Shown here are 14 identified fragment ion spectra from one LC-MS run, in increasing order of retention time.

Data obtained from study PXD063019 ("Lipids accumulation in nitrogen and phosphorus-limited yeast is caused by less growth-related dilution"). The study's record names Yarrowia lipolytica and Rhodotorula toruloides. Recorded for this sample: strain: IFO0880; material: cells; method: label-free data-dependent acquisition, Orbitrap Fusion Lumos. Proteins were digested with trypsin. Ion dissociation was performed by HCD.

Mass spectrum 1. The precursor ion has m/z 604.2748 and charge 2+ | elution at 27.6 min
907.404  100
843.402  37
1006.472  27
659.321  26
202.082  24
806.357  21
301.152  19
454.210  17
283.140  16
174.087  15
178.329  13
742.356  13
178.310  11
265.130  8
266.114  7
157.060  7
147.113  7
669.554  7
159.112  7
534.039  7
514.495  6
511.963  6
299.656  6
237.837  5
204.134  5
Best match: NSVTM[+15.9949]GQC[+125.0477]VK - confident, 99%
Bonds covered: 5 of 9
Order not fixed by the main ion series: N1-S2, G6-V9
Annotation: y7 = 907.404 | y7-CH4SO = 843.402 | y8 = 1006.472 | y5 = 659.321 | b2 = 202.082 | y6 = 806.357 | b3 = 301.152 | y7^2 = 454.210 | b3-H2O = 283.140 | a2 = 174.087 | y6-CH4SO = 742.356 | y1 = 147.113

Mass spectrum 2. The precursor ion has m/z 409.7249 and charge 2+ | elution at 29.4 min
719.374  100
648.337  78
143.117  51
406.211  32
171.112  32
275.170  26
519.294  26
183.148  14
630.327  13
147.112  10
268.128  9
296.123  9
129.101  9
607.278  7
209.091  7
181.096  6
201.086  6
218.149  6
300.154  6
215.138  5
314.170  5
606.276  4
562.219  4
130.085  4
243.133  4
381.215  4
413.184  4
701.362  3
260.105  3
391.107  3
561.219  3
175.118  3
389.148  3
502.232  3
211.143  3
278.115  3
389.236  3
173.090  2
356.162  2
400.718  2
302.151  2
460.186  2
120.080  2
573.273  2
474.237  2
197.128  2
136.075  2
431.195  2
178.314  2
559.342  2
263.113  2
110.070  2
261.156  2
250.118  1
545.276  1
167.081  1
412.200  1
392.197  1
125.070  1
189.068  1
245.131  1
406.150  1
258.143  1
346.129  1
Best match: VAEIMGAK - confident, 99%
Bonds covered: 7 of 7
Order not fixed by the main ion series: none
Annotation: y7 = 719.374 | y6 = 648.337 | a2 = 143.117 | y4 = 406.211 | b2 = 171.112 | y3 = 275.170 | y5 = 519.294 | y6-H2O = 630.327 | y1 = 147.112 | y1-H2O = 129.101 | int AE = 201.086 | y2 = 218.149 | b3 = 300.154 | int EI-CO = 215.138 | int AEI = 314.170 | y1-NH3 = 130.085 | int EI = 243.133 | y7-H2O = 701.362 | int MGA = 260.105 | int AE-CO = 173.090 | precursor-H2O^2 = 400.718 | int IMG = 302.151 | int EIMG = 431.195 | int MG = 189.068 | int IM = 245.131 | y3-NH3 = 258.143

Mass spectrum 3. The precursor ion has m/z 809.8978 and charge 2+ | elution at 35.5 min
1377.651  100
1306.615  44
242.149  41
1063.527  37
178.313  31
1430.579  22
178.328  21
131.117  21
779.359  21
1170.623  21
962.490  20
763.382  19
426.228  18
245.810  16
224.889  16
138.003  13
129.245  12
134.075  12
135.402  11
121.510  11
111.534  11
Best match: LQAGGETAQSLTEGEK - probable, 90%
Bonds covered: 5 of 15
Order not fixed by the main ion series: L1-Q2, G4-E6, A8-Q9, S10-K16
Annotation: y14 = 1377.651 | y13 = 1306.615 | b2 = 242.149 | y10 = 1063.527 | y9 = 962.490 | y7 = 763.382

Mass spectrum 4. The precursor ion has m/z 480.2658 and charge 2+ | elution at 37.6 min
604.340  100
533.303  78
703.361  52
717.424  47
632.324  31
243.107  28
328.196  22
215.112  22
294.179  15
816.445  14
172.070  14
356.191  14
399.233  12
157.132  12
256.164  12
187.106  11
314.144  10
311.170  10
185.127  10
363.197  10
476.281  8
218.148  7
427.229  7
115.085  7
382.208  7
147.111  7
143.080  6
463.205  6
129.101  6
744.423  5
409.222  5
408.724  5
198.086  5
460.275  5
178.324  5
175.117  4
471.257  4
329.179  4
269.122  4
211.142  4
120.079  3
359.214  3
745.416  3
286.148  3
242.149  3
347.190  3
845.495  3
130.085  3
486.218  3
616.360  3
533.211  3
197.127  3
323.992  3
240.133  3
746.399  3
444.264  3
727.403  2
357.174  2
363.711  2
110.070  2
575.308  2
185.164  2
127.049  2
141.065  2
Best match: GGGALAGLSTR - confident, 99%
Bonds covered: 7 of 10
Order not fixed by the main ion series: S9-T10
Annotation: y6 = 604.340 | y5 = 533.303 | y7 = 717.424 | b4 = 243.107 | a5 = 328.196 | a4 = 215.112 | b3 = 172.070 | b5 = 356.191 | a6 = 399.233 | int AL-CO = 157.132 | int ALA = 256.164 | int AL = 185.127 | y3 = 363.197 | y4 = 476.281 | b6 = 427.229 | b6-H2O = 409.222 | y1 = 175.117 | precursor-H2O^2 = 471.257 | int AGLS = 329.179 | y7^2 = 359.214 | int GAL = 242.149

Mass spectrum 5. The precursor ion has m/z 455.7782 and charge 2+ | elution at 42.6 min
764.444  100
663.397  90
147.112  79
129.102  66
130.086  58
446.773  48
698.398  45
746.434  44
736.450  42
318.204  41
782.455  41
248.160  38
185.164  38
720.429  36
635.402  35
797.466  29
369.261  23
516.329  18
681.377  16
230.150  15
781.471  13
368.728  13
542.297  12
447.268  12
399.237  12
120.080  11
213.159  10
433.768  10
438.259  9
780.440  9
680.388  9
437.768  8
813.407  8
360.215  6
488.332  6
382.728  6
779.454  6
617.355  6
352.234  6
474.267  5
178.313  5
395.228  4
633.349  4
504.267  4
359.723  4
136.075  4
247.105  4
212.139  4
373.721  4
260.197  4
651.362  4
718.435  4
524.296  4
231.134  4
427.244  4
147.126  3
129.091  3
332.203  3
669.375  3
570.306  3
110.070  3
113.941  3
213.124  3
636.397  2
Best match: LVRFFTK - confident, 99%
Bonds covered: 6 of 6
Order not fixed by the main ion series: none
Annotation: b6 = 764.444 | b5 = 663.397 | y1 = 147.112 | y1-H2O = 129.102 | y1-NH3 = 130.086 | precursor-H2O^2 = 446.773 | y5 = 698.398 | b6-H2O = 746.434 | a6 = 736.450 | y2 = 248.160 | a2 = 185.164 | a5 = 635.402 | y6 = 797.466 | b3 = 369.261 | b4 = 516.329 | y5-NH3 = 681.377 | y2-H2O = 230.150 | y4 = 542.297 | precursor-NH3^2 = 447.268 | y6^2 = 399.237 | F immonium = 120.080 | b2 = 213.159 | y6-NH3 = 780.440 | y5-H2O = 680.388 | a4 = 488.332 | b6^2 = 382.728 | y6-H2O = 779.454 | b3-NH3 = 352.234 | y3 = 395.228 | b6-H2O^2 = 373.721 | y2-NH3 = 231.134 | b5^2 = 332.203

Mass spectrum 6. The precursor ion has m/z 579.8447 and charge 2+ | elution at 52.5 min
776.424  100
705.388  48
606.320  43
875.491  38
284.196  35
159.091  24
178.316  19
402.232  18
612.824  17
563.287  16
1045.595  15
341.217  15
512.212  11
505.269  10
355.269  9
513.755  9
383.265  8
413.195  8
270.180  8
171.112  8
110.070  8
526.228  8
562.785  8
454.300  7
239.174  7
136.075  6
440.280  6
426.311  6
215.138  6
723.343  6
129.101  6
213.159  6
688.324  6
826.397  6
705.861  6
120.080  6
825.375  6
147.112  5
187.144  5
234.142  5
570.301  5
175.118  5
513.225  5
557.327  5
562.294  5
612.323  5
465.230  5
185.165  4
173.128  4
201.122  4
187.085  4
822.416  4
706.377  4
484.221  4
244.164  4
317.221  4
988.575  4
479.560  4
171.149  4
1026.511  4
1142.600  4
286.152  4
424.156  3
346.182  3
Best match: IGLVAVTTTGAR - confident, 99%
Bonds covered: 8 of 11
Order not fixed by the main ion series: T8-A11
Annotation: y8 = 776.424 | y7 = 705.388 | y6 = 606.320 | y9 = 875.491 | b3 = 284.196 | y11 = 1045.595 | int GLVA = 341.217 | y5 = 505.269 | a4 = 355.269 | b4 = 383.265 | int GLV = 270.180 | b2 = 171.112 | b5 = 454.300 | int LV = 213.159 | y1 = 175.118 | int LV-CO = 185.165 | int VT-CO = 173.128 | int VT = 201.122 | y10 = 988.575 | y3-NH3 = 286.152

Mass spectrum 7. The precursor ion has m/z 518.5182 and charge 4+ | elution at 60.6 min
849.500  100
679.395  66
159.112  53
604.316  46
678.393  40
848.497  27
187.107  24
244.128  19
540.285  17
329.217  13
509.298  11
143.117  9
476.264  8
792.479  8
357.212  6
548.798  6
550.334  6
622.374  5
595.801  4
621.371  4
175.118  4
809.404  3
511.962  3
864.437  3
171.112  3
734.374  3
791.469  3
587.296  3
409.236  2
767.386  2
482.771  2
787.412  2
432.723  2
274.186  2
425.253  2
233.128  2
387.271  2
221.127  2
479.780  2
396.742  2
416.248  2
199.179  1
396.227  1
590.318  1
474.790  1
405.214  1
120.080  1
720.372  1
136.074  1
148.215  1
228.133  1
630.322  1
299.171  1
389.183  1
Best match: RREVYLFDQPYQGIMR - confident, 99%
Bonds covered: 8 of 15
Order not fixed by the main ion series: R1-L6, G13-M15
Annotation: b8^2 = 540.285 | y4 = 476.264 | b9-NH3^2 = 595.801 | y1 = 175.118 | y7 = 864.437 | b11^2 = 734.374 | y5-NH3 = 587.296 | b6^2 = 409.236 | y6 = 767.386 | b7^2 = 482.771 | y7^2 = 432.723 | F immonium = 120.080 | Y immonium = 136.074

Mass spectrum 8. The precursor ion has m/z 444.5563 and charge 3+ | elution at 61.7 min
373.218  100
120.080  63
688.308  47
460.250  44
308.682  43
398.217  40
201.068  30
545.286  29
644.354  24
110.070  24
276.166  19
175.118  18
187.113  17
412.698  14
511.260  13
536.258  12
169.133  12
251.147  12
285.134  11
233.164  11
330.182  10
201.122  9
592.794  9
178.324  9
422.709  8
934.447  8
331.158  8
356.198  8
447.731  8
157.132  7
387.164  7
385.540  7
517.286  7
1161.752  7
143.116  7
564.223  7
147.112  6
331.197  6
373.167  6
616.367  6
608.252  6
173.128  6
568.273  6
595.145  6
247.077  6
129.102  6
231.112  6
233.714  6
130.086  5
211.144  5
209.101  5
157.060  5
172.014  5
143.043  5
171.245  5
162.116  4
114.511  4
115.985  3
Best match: FLHFVC[+125.0477]SPTR - confident, 99%
Bonds covered: 9 of 9
Order not fixed by the main ion series: none
Annotation: y3 = 373.218 | F immonium = 120.080 | y5 = 688.308 | y4 = 460.250 | b3 = 398.217 | b4 = 545.286 | b5 = 644.354 | H immonium = 110.070 | y2 = 276.166 | y1 = 175.118 | y3^2 = 187.113 | y8^2 = 536.258 | int HF = 285.134 | a2 = 233.164 | y9^2 = 592.794 | y7 = 934.447

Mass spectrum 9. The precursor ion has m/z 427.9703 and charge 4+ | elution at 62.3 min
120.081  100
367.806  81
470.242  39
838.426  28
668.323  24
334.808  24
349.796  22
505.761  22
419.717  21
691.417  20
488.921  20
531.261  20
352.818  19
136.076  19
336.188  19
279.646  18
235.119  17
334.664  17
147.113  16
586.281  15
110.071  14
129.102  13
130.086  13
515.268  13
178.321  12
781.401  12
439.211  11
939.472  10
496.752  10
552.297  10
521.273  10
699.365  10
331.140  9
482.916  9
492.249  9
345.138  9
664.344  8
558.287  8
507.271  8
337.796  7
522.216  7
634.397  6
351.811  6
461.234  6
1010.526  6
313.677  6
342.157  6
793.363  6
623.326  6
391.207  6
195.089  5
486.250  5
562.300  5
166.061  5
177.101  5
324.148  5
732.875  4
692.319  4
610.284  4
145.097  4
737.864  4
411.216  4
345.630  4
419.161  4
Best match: FPHGFLATGLHC[+125.0477]GVK - confident, 99%
Bonds covered: 11 of 14
Order not fixed by the main ion series: F1-P2, C12-V14
Annotation: F immonium = 120.081 | y8^2 = 470.242 | y7 = 838.426 | y5 = 668.323 | y9^2 = 505.761 | y7^2 = 419.717 | y13^3 = 488.921 | y4 = 531.261 | int PH = 235.119 | y5^2 = 334.664 | y1 = 147.113 | b5 = 586.281 | H immonium = 110.071 | y1-H2O = 129.102 | y1-NH3 = 130.086 | y6 = 781.401 | b4 = 439.211 | y8 = 939.472 | y9-H2O^2 = 496.752 | int PHGFL = 552.297 | b10^2 = 521.273 | b6 = 699.365 | y12^2 = 664.344 | a5 = 558.287 | int HC[+125.0477]GV = 522.216 | y8-H2O^2 = 461.234 | y9 = 1010.526 | int HGF = 342.157 | y6^2 = 391.207 | int HG = 195.089 | y10^2 = 562.300 | y13^2 = 732.875 | a4 = 411.216

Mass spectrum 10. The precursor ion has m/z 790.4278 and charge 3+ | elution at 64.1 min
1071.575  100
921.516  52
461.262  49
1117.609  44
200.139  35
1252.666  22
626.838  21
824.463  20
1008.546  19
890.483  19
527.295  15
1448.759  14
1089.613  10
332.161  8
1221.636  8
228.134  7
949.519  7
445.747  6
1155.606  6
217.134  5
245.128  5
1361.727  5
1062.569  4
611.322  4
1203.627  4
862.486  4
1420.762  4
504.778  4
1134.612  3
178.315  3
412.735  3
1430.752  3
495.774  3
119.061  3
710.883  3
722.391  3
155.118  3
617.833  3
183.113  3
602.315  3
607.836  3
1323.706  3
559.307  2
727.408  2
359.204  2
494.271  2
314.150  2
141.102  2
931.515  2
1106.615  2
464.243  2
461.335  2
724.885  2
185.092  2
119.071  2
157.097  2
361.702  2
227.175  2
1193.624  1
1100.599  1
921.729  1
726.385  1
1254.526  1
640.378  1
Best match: NIPVRPANSPAPFSPPSLPAPSR - confident, 99%
Bonds covered: 13 of 22
Order not fixed by the main ion series: N1-I2, P3-N8, P19-A20, P21-R23
Annotation: y21^2 = 1071.575 | y9 = 921.516 | y9^2 = 461.262 | b11 = 1117.609 | a2 = 200.139 | y12 = 1252.666 | y12^2 = 626.838 | y8 = 824.463 | y10 = 1008.546 | y5 = 527.295 | b14 = 1448.759 | a11 = 1089.613 | int PFS = 332.161 | b2 = 228.134 | b9 = 949.519 | y11 = 1155.606 | int PF-CO = 217.134 | int PF = 245.128 | b13 = 1361.727 | y21-H2O^2 = 1062.569 | b8 = 862.486 | y14 = 1420.762 | y10^2 = 504.778 | y8^2 = 412.735 | b14-H2O = 1430.752 | y10-H2O^2 = 495.774 | y14^2 = 710.883 | y12-H2O^2 = 617.833 | b12^2 = 607.836 | y13 = 1323.706 | b11^2 = 559.307 | y7 = 727.408 | y3 = 359.204 | int PFS-H2O = 314.150 | b9-H2O = 931.515 | b14^2 = 724.885 | int SP = 185.092 | int SP-CO = 157.097 | y6 = 640.378

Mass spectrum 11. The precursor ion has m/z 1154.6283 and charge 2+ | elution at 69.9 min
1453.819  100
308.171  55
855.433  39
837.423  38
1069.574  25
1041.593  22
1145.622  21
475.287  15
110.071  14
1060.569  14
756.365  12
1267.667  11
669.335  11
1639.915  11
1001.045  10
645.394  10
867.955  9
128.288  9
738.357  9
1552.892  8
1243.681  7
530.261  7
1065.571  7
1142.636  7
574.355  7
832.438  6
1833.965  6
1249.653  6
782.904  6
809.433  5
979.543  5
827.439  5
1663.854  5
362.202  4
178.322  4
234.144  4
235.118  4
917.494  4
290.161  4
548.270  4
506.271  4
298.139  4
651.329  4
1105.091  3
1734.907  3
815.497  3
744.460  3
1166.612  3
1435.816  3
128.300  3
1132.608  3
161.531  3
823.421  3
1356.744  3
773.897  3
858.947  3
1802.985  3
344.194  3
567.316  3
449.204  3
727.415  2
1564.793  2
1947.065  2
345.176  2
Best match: VAHPTYSVPITTPEAVAVLQSK - confident, 99%
Bonds covered: 17 of 21
Order not fixed by the main ion series: P4-T5, P9-I10, P13-E14, S21-K22
Annotation: y14 = 1453.819 | b3 = 308.171 | b8 = 855.433 | b8-H2O = 837.423 | y20^2 = 1069.574 | y10 = 1041.593 | precursor-H2O^2 = 1145.622 | y4 = 475.287 | H immonium = 110.071 | y20-H2O^2 = 1060.569 | b7 = 756.365 | b12 = 1267.667 | b6 = 669.335 | y16 = 1639.915 | y19^2 = 1001.045 | y6 = 645.394 | b17^2 = 867.955 | b7-H2O = 738.357 | y15 = 1552.892 | y12 = 1243.681 | b10 = 1065.571 | y11 = 1142.636 | y5 = 574.355 | b16^2 = 832.438 | b18 = 1833.965 | b12-H2O = 1249.653 | b15^2 = 782.904 | a8 = 827.439 | b16 = 1663.854 | y3 = 362.202 | y2 = 234.144 | int HP = 235.118 | b18^2 = 917.494 | b3-H2O = 290.161 | int PTYSV = 548.270 | b5 = 506.271 | int PEA = 298.139 | b6-H2O = 651.329 | y21^2 = 1105.091 | b17 = 1734.907 | y8 = 815.497 | y7 = 744.460 | b11 = 1166.612 | y14-H2O = 1435.816 | b15-H2O^2 = 773.897 | b17-H2O^2 = 858.947 | y17 = 1802.985 | y3-H2O = 344.194 | int PEAVAV = 567.316 | int PTYS = 449.204 | y14^2 = 727.415 | b15 = 1564.793 | b19 = 1947.065 | y3-NH3 = 345.176

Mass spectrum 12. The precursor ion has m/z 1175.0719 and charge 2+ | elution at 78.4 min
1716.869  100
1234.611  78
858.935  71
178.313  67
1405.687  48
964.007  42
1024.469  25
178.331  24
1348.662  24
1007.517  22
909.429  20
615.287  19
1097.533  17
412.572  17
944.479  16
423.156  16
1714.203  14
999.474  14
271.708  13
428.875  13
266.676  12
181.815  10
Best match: M[+15.9949]STSPLPTLGNPLDVEAYQSGR - probable, 90%
Bonds covered: 8 of 21
Order not fixed by the main ion series: M1-T3, P5-L6, P7-L9, P12-L13, V15-R22
Annotation: y16 = 1716.869 | y11 = 1234.611 | y16^2 = 858.935 | y13 = 1405.687 | y18^2 = 964.007 | y9 = 1024.469 | y12 = 1348.662 | y19^2 = 1007.517 | y8 = 909.429 | b6-H2O = 615.287 | b11-H2O = 1097.533 | b9 = 944.479 | b4 = 423.156

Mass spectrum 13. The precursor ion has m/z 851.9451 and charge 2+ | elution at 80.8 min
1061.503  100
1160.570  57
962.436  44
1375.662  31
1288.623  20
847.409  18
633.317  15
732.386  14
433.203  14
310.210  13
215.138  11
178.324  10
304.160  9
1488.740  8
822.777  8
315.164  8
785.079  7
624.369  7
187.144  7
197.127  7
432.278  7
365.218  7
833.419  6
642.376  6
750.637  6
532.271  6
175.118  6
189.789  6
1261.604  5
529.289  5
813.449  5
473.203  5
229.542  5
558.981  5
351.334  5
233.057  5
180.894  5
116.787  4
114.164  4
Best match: LTLSQVVDDVTVEER - confident, 99%
Bonds covered: 13 of 14
Order not fixed by the main ion series: L1-T2
Annotation: y9 = 1061.503 | y10 = 1160.570 | y8 = 962.436 | y12 = 1375.662 | y11 = 1288.623 | y7 = 847.409 | y5 = 633.317 | y6 = 732.386 | y3 = 433.203 | b3-H2O = 310.210 | b2 = 215.138 | y2 = 304.160 | y13 = 1488.740 | int SQV = 315.164 | b6-H2O = 624.369 | a2 = 187.144 | b2-H2O = 197.127 | b6 = 642.376 | y4 = 532.271 | y1 = 175.118 | y8-NH3^2 = 473.203

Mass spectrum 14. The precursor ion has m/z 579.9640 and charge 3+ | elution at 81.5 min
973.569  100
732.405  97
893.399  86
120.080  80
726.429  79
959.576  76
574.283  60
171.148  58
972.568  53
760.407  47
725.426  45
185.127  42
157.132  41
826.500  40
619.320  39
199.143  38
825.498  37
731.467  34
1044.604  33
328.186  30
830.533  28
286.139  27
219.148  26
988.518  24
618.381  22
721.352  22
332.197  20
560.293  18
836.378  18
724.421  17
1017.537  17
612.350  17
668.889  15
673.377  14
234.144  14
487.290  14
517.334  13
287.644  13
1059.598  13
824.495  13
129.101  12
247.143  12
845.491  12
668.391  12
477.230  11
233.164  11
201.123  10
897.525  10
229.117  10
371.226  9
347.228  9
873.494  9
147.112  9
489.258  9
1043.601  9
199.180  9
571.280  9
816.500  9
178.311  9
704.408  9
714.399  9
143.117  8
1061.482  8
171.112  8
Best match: HPGVLDLLGDFPAGSDK - confident, 99%
Bonds covered: 8 of 16
Order not fixed by the main ion series: H1-D6, A13-D16
Annotation: b7 = 732.405 | y9 = 893.399 | F immonium = 120.080 | y6 = 574.283 | b6 = 619.320 | int VLD = 328.186 | int LGD = 286.139 | y7 = 721.352 | y11^2 = 560.293 | y8 = 836.378 | b10 = 1017.537 | y6^2 = 287.644 | y1-H2O = 129.101 | b8 = 845.491 | y5 = 477.230 | y1 = 147.112 | a7 = 704.408 | b7-H2O = 714.399